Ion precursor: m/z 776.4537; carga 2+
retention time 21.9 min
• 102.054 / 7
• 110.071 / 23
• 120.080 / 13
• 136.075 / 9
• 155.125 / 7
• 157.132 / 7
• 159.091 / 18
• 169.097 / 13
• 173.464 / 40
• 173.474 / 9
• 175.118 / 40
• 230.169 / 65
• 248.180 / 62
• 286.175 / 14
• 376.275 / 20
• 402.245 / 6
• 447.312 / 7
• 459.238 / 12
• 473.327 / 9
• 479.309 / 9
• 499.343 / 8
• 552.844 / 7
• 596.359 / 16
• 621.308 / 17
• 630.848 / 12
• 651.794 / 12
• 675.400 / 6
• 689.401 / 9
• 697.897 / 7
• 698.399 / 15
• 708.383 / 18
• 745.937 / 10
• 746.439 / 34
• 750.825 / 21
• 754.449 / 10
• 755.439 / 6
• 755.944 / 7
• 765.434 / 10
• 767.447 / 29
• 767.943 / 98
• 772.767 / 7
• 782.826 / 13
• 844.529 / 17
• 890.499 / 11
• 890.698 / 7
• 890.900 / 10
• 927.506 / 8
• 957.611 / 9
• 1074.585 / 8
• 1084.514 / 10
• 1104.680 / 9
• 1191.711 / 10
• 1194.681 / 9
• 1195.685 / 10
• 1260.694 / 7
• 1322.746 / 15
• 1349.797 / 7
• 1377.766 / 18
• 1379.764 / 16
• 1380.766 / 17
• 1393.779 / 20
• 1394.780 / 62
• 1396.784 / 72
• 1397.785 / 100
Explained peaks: 102.054 (imm(E)), 120.080 (imm(F)), 159.091 (imm(W)), 175.118 (y_1), 230.169 (cleaved tag), 479.309 (b_4 2+), 552.844 (b_5 2+), 596.359 (b_6 2+), 689.401 (b_7 2+), 708.383 (y_5), 767.447 (precursor-H2O 2+), 767.943 (precursor-NH3 2+), 844.529 (b_3), 957.611 (b_4), 1104.680 (b_5), 1191.711 (b_6), 1194.681 (y_7), 1195.685 (y_7 isotope)
Sequence: [TMT6plex]-QK[TMT6plex]EIFSWR 99%
Mass error: -3.0 ppm
Matched intensity: 32%
Cleavages seen: 6 of 7
From protein: Succinate--CoA ligase [ADP-forming] subunit beta, mitochondrial (CTHT_0005390, G0RY46)
Location: 712-719
Taxon: Chaetomium thermophilum

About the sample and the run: Species sampled: Thermochaetoides thermophila. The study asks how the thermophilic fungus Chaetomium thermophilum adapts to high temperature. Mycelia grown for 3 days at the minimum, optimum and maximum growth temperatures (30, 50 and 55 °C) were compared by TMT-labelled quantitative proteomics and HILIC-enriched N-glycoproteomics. Conditions of this sample: strain: CGMCC 3.17990; material: mycelium; medium: CCM medium; time: 3 days growth; temperature: 30, 50 and 55 °C mixed in one TMT set; fraction: 7. Digestion of the proteins employed trypsin. Instrument: Q Exactive Plus, HCD.